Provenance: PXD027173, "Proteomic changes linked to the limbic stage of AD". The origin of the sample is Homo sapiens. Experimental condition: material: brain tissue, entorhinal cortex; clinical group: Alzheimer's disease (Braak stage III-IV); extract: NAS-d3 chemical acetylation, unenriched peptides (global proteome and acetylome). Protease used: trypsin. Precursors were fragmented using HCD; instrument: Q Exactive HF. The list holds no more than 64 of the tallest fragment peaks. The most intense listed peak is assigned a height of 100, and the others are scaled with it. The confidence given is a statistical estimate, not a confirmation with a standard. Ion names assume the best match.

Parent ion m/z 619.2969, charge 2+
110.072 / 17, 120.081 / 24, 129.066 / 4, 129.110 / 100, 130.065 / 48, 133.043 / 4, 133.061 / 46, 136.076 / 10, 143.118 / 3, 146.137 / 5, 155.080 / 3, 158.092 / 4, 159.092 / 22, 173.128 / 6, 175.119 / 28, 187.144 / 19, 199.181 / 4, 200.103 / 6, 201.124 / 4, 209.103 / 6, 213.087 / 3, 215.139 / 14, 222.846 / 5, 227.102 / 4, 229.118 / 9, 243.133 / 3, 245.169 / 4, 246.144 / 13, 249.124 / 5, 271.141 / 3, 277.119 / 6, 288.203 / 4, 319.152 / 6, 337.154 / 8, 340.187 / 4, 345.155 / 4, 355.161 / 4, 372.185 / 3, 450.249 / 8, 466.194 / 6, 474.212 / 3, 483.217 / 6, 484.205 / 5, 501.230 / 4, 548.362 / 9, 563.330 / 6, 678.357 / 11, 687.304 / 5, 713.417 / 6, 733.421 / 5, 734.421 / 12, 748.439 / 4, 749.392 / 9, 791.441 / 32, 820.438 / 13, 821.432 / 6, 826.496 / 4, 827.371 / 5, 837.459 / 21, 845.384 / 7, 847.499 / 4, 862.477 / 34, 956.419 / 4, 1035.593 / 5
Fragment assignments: {"120.081": "Imm-F", "133.061": "y1", "159.092": "Imm-W", "200.103": "b2", "229.118": "y2-NH3", "246.144": "y2", "271.141": "b3", "345.155": "int GWT", "355.161": "b4-NH3", "372.185": "b4", "483.217": "b5-H2O", "484.205": "b5-NH3", "501.230": "b5", "687.304": "b7-H2O"}
Hits: {"QAATEFGWTLN": "secure"}
Cleavages seen: 6 of 10
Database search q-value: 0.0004
Protein match: 6-phosphogluconate dehydrogenase, decarboxylating (PGD, P52209)
Location: 344-354
Organism: Homo sapiens
Residues the ladder does not order: Q1-A2, F6-T9